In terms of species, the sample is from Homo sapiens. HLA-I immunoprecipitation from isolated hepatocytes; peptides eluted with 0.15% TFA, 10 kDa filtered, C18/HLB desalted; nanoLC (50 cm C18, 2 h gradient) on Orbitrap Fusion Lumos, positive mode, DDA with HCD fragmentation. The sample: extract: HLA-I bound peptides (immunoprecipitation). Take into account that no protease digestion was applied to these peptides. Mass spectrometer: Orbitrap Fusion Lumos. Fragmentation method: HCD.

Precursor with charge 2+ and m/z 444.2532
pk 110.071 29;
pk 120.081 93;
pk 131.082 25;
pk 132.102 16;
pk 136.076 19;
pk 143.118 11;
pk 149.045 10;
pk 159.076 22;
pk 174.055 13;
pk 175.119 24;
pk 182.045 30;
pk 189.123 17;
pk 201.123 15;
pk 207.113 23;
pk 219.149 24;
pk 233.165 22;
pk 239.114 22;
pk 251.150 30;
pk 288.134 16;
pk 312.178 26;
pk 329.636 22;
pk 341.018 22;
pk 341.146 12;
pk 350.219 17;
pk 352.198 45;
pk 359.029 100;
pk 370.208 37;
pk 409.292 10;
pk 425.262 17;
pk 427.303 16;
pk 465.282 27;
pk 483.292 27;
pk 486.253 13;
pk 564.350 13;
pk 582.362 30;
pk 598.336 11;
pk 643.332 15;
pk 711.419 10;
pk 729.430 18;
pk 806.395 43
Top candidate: ASFVLHTI, 99%
Chemical formula: C42H66N10O11
Monoisotopic mass: 886.4913 Da
Error: +0.7 ppm
Share of listed intensity explained: 48%
Taxon: Homo sapiens
Observed mass: 886.492 Da
Interpreted peaks: 110.071 = imm(H); 120.081 = imm(F); 131.082 = a2; 132.102 = y1; 159.076 = b2; 239.114 = int. HT; 251.150 = int. LH; 288.134 = b3-H2O; 350.219 = int. VLH; 352.198 = y3-H2O; 370.208 = y3; 465.282 = y4-H2O; 483.292 = y4; 564.350 = y5-H2O; 582.362 = y5; 711.419 = y6-H2O; 729.430 = y6